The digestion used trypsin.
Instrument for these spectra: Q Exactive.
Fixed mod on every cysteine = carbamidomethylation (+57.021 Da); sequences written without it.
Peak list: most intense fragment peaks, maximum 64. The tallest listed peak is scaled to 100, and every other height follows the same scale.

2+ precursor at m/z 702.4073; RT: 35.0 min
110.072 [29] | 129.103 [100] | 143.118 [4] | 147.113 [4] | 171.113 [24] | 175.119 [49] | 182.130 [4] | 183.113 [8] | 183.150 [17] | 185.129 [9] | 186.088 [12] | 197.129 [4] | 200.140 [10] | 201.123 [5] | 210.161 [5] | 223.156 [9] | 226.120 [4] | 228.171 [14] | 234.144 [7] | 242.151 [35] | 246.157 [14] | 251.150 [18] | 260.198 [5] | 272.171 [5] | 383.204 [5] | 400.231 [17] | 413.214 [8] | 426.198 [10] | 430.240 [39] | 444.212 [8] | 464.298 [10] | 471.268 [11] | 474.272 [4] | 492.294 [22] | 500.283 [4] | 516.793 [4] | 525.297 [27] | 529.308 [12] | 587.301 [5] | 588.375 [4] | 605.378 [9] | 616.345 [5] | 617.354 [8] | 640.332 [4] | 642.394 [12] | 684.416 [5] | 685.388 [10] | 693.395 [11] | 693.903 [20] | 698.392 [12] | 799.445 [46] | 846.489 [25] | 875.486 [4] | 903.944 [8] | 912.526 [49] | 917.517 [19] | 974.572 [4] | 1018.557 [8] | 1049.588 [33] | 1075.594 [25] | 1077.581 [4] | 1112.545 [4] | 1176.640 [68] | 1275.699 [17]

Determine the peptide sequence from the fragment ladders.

The neutral mass calculated from the precursor m/z 702.4073 and charge 2+ is 1402.800 Da.

y ions: C-terminus first, starting mass water plus a proton (19.018):
y1 175.119: +156.101 = R
y 430.240: +255.121 = a gap that this step does not resolve
y 529.308: +99.068 = V
y 642.394: +113.086 = L/I
y 846.489: +204.095 = a gap that may be F + G (this step gives no order)
y 917.517: +71.028 = A
y 1018.557: +101.040 = T
y 1075.594: +57.037 = G
y 1176.640: +101.046 = T
y 1275.699: +99.059 = V
MH+ exceeds the last y ion by 128.11, corresponding to K

b ladder (N-terminus first), start = proton (1.007):
b2 228.171: +227.164 = a gap that may be K + V (this step gives no order)
b 875.486: +647.315 = a gap that this step does not resolve
b 974.572: +99.086 = V

So far the sequence reads KVTGTA[204.095 Da]LV[255.121 Da]R, with masses in place of the unread parts. Mass does not tell L from I, so L stands for either.

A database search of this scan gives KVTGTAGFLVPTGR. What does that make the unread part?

- GF: calculated 204.090, observed 204.095
- PTG: calculated 255.122, observed 255.121
Peptide mass: 1402.793 Da (calculated).

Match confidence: 99%
Fragment annotation: 1176.640 y12; 175.119 y1; 430.240 y4; 846.489 y8; 1075.594 y11; 693.903 p-NH3 2+; 917.517 y9; 1275.699 y13; 228.171 b2; 529.308 y5; 642.394 y6; 693.395 p-H2O 2+; 1018.557 y10; 413.214 y4-NH3; 210.161 b2-H2O; 974.572 b10; 875.486 b9